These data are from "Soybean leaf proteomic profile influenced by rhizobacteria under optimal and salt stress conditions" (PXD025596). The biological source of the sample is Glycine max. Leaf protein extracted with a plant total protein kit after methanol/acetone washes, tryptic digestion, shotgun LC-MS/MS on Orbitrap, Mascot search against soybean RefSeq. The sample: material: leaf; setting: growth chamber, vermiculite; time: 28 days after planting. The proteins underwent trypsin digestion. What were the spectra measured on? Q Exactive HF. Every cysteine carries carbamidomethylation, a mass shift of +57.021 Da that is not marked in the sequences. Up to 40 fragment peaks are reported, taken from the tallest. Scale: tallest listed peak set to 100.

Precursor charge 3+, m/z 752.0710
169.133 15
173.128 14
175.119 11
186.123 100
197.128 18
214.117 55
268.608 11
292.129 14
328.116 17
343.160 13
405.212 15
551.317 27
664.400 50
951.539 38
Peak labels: [(186.123, "a2"), (214.117, "b2"), (292.129, "internal GYA"), (343.160, "b3"), (405.212, "internal IGYA"), (551.317, "y5"), (664.400, "y6"), (951.539, "y9")]
Best match: NVEAYKDALEGLSSIIGYAIK
Confidence: highly likely, 90%
Molecular formula: C102H164N24O33 | Precursor mass error: +0.8 ppm | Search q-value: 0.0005 | Source protein: diaminopimelate decarboxylase (LOC100786832, C6TA11) | Position in protein: 109-129 | Measured neutral mass: 2253.191 Da | Order not shown by the fragments: N1-V2, A4-L12, S13-I15, G17-K21